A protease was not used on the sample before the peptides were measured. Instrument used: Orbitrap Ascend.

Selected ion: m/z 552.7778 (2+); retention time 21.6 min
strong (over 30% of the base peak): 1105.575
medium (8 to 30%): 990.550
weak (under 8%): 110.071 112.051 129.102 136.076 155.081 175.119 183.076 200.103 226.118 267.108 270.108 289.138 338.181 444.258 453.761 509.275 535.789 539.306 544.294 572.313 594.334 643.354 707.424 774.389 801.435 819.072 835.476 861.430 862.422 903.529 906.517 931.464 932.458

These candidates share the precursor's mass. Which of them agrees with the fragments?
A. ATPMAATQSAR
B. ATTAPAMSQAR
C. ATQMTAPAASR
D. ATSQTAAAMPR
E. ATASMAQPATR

ATASMAQPATR, choice E. Count the b and y ions that match: 2 for A, 2 for B, 3 for C, 2 for D and 7 for E.

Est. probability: 0.99
Peak identities: 175.119 -> y1; 444.258 -> y4; 572.313 -> y5; 643.354 -> y6; 774.389 -> y7; 861.430 -> y8; 932.458 -> y9; 155.081 -> b2-H2O; 226.118 -> b3-H2O